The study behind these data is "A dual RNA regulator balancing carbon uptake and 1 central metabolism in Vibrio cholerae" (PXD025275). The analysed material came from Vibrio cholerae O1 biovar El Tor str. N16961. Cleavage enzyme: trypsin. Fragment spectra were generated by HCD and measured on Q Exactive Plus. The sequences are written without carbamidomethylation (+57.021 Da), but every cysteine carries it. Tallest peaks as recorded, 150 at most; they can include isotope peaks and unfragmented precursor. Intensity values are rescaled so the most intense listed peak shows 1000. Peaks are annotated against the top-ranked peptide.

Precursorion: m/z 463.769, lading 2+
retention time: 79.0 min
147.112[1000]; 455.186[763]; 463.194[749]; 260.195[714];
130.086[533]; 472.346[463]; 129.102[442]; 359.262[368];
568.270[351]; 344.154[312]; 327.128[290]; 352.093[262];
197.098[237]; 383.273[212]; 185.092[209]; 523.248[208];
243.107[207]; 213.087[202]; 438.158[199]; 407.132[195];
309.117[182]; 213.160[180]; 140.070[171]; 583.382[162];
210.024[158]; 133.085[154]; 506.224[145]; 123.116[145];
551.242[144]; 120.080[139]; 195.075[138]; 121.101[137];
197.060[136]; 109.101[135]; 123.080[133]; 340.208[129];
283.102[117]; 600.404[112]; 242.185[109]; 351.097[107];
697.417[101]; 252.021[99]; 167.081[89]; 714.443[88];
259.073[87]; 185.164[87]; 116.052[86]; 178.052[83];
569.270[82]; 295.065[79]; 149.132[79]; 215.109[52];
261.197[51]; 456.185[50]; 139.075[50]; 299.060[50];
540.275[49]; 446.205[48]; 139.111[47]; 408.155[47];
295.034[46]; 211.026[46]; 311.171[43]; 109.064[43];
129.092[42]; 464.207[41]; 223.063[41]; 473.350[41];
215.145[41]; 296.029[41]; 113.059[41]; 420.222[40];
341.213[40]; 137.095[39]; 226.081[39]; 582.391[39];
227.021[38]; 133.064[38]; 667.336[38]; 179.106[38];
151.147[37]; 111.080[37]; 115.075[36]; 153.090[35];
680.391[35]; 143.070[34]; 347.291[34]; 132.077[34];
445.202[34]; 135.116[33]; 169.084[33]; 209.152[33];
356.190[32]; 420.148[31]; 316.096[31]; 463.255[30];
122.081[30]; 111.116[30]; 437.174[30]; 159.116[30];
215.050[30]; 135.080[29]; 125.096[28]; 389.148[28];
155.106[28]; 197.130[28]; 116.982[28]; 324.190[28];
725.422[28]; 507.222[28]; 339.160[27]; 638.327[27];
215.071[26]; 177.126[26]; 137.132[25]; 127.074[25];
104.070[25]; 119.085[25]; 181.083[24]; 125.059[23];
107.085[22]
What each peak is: 147.112 -> y1, 260.195 -> y2, 359.262 -> y3, 472.346 -> y4, 600.404 -> y5, 714.443 -> y6, 213.087 -> b2, 327.128 -> b3, 455.186 -> b4, 568.270 -> b5, 667.336 -> b6, 129.102 -> y1-H2O, 130.086 -> y1-NH3, 242.185 -> y2-H2O, 583.382 -> y5-NH3, 697.417 -> y6-NH3, 195.075 -> b2-H2O, 309.117 -> b3-H2O, 437.174 -> b4-H2O, 438.158 -> b4-NH3, 551.242 -> b5-NH3, 185.092 -> a2, 540.275 -> a5, 185.164 -> internal LV-CO, 213.160 -> internal LV, 243.107 -> internal NQ, 341.213 -> internal QLV, 344.154 -> internal TNQ, 356.190 -> internal NQL, 261.197 -> y2 iso1, 456.185 -> b4 iso1, 473.350 -> y4 iso1, 569.270 -> b5 iso1
Proposed peptide: [Gln->pyro-Glu]-QTNQLVIK
Assignment confidence: 99%
Calculated mass: 925.5233 Da
Explained intensity: 55%
Cleavages seen: 6 of 7
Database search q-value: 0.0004
Order not shown by the fragments: Q1-T2